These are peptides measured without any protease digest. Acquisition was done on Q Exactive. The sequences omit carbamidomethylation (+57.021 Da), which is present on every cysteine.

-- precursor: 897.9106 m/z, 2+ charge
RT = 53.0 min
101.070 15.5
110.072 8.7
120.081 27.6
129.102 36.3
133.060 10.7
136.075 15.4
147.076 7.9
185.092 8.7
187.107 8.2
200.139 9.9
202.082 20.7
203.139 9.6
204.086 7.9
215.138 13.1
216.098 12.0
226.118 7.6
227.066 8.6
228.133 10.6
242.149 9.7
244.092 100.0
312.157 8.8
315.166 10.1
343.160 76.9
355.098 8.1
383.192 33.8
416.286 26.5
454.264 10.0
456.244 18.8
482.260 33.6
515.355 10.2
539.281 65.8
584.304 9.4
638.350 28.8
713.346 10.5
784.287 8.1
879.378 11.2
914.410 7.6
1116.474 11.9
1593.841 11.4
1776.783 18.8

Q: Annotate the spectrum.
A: y2 = 203.139 | b2 = 244.092 | b3 = 343.160 | b4 = 456.244 | b5 = 584.304 | b6 = 713.346 | b10 = 1116.474 | b2-NH3 = 227.066 | a2 = 216.098 | a3 = 315.166 | immonium Q = 101.070 | immonium F = 120.081

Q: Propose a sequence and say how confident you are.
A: DQVLQENSSDFQSNIA [99%]

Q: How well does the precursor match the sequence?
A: Using the theoretical m/z of 897.9107, one obtains an error of -0.1 ppm.

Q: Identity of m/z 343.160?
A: m/z 343.160: b3, the first 3 residues (DQV), charge 1+.

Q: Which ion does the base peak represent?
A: The ion b2 gives the peak at m/z 244.092; it corresponds to the first 2 residues (DQ), charge 1+.

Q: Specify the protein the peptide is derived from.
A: Heterogeneous nuclear ribonucleoprotein H (Hnrnph1, O35737), residues 434 to 449.